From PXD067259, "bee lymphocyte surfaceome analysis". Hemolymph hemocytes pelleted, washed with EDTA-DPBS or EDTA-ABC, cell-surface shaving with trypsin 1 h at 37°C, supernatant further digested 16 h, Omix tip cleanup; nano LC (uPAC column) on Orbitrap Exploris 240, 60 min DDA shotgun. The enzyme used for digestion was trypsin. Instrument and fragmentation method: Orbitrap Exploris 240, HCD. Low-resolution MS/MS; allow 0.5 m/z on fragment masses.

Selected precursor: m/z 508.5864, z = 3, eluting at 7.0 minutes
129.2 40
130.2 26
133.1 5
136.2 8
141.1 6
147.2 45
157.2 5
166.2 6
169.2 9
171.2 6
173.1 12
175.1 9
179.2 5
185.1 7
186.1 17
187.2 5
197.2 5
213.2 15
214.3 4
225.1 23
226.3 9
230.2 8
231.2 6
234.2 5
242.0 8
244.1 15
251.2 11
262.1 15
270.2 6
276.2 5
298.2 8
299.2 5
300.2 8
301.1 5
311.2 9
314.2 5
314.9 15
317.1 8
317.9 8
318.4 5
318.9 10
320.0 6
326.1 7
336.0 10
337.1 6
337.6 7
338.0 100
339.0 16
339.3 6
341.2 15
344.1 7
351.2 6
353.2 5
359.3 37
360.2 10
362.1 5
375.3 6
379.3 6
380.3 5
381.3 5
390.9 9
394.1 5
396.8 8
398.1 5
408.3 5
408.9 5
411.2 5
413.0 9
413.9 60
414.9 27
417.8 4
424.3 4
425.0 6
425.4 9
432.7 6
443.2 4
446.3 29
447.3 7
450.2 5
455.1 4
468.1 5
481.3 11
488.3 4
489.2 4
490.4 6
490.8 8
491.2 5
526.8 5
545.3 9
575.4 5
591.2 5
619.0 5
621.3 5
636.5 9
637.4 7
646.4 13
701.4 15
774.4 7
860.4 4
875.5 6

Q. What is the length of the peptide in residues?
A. 14 residues in total.

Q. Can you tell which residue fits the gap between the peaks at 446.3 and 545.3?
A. The match is valine (V): gap 99.0, residue mass 99.1.

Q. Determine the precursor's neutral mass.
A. First m/z − 1.00728, then × 3: 1522.737 Da.

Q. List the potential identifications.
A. SSIHSHTQTVSPDK, 0.99

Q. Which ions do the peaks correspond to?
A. 147.2 y1+, 129.2 y1-H2O+, 359.3 y3+, 446.3 y4+, 341.2 y3-H2O+, 213.2 b4++, 262.1 y2+, 646.4 y6+, 481.3 b9-H2O++, 360.2 y3+ 13C, 175.1 b2+, 545.3 y5+, 425.4 b4+, 413.0 y11+++, 447.3 y4+ 13C, 774.4 y7+, 875.5 y8+, 270.2 b3-H2O+, 157.2 b2-H2O+

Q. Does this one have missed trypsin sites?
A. There are none.

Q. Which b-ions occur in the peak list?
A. b2 and b4.

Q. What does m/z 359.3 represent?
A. m/z 359.3 = y3+; the last 3 residues (PDK), charge 1+.

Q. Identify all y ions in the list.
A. y1, y2, y3, y4, y5, y6, y7, y8 and y11.